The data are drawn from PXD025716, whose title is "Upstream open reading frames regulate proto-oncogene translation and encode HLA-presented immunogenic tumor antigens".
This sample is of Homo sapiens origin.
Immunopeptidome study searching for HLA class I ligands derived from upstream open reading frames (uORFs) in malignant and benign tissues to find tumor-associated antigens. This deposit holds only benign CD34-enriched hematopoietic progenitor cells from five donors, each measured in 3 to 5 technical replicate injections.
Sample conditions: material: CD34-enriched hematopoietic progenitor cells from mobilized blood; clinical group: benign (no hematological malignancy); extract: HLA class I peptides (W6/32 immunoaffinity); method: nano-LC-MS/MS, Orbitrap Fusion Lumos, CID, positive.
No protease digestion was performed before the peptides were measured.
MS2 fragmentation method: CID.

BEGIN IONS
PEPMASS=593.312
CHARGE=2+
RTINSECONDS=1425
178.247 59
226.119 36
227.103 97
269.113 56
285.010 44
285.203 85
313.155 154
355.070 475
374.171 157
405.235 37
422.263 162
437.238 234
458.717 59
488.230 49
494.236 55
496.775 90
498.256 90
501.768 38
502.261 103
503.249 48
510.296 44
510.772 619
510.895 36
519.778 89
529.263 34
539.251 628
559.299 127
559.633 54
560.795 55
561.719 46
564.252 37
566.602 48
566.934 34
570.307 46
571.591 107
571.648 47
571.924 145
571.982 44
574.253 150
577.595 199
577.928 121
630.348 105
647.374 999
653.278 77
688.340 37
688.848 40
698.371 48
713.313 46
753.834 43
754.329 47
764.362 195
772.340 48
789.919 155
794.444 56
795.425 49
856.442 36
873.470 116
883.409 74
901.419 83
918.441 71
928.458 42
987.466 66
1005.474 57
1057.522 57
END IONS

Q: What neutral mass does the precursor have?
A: In daltons, 1184.609, from (m/z − 1.00728) × 2.

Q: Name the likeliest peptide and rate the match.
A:
* KRHPQPEFF, almost certain, 99%

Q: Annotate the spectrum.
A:
m/z 313.16: y2
m/z 539.25: y4
m/z 764.36: y6
m/z 901.42: y7
m/z 1057.52: y8
m/z 529.26: y8^2+
m/z 285.20: b2
m/z 422.26: b3
m/z 647.37: b5
m/z 873.47: b7
m/z 437.24: b7^2+
m/z 510.77: b8^2+
m/z 883.41: y7-H2O
m/z 405.24: b3-NH3
m/z 630.35: b5-NH3
m/z 856.44: b7-NH3
m/z 501.77: b8-H2O^2+
m/z 502.26: b8-NH3^2+
m/z 226.12: internal-PQ
m/z 227.10: internal-PE
m/z 374.17: internal-PEF

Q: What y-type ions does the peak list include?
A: y2, y4, y6, y7 and y8.